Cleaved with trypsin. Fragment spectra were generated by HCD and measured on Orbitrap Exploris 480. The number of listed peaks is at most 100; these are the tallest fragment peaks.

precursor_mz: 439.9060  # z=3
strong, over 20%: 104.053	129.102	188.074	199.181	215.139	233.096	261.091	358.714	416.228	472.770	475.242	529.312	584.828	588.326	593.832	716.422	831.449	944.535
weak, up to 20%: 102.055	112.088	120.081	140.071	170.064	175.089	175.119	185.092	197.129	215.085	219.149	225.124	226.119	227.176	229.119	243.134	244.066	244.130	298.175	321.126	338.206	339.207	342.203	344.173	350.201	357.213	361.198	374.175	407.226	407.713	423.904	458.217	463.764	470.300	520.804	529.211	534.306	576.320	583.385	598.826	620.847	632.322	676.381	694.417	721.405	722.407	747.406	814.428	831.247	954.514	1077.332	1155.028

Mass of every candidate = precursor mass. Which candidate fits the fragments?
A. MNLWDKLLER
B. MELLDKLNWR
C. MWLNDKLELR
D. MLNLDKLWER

Choice B, MELLDKLNWR.

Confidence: firm
Fragment matches:
ion	m/z
y1	175.119
y2	361.198
y3	475.242
y4	588.326
y5	716.422
y5^2	358.714
y6	831.449
y6^2	416.228
y7	944.535
y7^2	472.770
y8^2	529.312
y9^2	593.832
b2	261.091
b3	374.175
y2-17	344.173
y3-17	458.217
y5-17^2	350.201
y6-17	814.428
y6-18^2	407.226
y6-17^2	407.713
y7-18^2	463.764
y8-17^2	520.804
y9-18^2	584.828
a2	233.096
int LL-28	199.181
int EL-28	215.139
int EL-18	225.124
int LL	227.176
int LD	229.119
int EL	243.134
int DK	244.130
int LLD	342.203
int LDK	357.213
int LLDK	470.300
immonium E	102.055
immonium M	104.053
immonium R-17	112.088